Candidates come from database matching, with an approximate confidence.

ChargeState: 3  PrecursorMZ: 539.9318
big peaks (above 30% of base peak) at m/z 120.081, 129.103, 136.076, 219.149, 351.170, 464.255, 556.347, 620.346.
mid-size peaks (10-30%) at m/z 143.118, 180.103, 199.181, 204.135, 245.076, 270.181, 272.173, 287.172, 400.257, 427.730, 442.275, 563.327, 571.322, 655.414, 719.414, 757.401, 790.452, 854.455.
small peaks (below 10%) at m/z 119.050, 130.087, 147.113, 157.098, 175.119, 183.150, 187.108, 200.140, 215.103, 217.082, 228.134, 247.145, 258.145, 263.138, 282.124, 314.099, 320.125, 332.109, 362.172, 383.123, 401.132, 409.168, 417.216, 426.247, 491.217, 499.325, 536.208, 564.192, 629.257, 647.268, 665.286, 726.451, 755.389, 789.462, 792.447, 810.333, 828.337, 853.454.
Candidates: {"FIDDSSYAVGVLM[Oxidation]GK": "99%"}
Monoisotopic mass: 1616.7756 Da | Backbone bonds with an ion: 10 of 14
Peak assignments:
ion	m/z
imm F	120.081
y1-H2O	129.103
y1-NH3	130.087
imm Y	136.076
y1	147.113
int VG	157.098
y2-NH3	187.108
y2	204.135
int AVG	228.134
int GVL	270.181
y3-CH4SO	287.172
y3	351.170
y4-CH4SO	400.257
int GVLM[Oxidation]	417.216
y4	464.255
b4	491.217
y5-CH4SO	499.325
y6-CH4SO	556.347
y5	563.327
y6	620.346
b6-H2O	647.268
y7-CH4SO	655.414
b6	665.286
y7	719.414
y8-CH4SO	726.451
y8	790.452
b7-H2O	810.333
b7	828.337

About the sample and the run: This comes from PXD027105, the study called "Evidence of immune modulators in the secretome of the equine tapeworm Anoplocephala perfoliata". Adult equine tapeworms were maintained in vitro and their secretome was fractionated by size exclusion chromatography into extracellular vesicles (EVs) and EV-depleted excretory-secretory products (ESP). Proteomics profiled whole EVs, trypsin-shaved EV surface proteins and EV-depleted ESP to identify putative immune modulators, searched against a new de novo transcriptome. Sample details: organism: Anoplocephala perfoliata; material: excretory-secretory products (culture supernatant of adult worms); medium: supplemented DMEM; time: 5 h in vitro maintenance. The digesting enzyme was trypsin. The measurements were made on Q Exactive HF.